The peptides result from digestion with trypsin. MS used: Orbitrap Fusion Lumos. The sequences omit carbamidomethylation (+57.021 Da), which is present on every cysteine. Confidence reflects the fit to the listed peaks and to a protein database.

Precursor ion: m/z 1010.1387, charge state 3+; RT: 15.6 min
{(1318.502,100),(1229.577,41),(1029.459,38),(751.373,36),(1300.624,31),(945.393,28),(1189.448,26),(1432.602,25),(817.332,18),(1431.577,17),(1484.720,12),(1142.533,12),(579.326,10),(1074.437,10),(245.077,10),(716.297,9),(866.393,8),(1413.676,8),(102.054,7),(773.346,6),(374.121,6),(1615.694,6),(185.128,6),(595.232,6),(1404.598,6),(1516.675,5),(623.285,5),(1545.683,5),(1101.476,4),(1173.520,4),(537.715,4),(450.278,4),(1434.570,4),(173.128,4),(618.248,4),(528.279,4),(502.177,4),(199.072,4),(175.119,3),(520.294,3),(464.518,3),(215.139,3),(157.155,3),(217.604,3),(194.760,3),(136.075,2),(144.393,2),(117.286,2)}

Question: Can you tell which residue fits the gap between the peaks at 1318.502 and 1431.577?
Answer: The gap comes to 113.075. The residue that fits is leucine or isoleucine (L/I), residue mass 113.084.

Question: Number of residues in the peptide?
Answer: It has 26 residues.

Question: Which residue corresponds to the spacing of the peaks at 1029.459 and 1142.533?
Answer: A gap of 113.074 fits leucine or isoleucine (L/I), residue mass 113.084.

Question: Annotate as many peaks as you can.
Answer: 450.278 (y3); 579.326 (y4); 751.373 (y6); 866.393 (y7); 1029.459 (y8); 1142.533 (y9); 1229.577 (y10); 1300.624 (y11); 1413.676 (y12); 1484.720 (y13); 817.332 (b7); 945.393 (b8); 1074.437 (b9); 537.715 (b9^2); 1189.448 (b10); 595.232 (b10^2); 1318.502 (b11); 1431.577 (b12); 716.297 (b12^2); 1615.694 (b14); 199.072 (b2-H2O); 102.054 (a1); 185.128 (internal LA); 245.077 (internal ED); 374.121 (internal EDE); 502.177 (internal QEDE); 136.075 (immonium Y)

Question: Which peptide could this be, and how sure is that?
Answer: [Acetyl]-SSEDREAQEDELLALASIYDGDEFRK (very strong)

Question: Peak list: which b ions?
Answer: b7, b8, b9, b10, b11, b12 and b14.

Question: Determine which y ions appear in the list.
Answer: y3, y4, y6, y7, y8, y9, y10, y11, y12 and y13.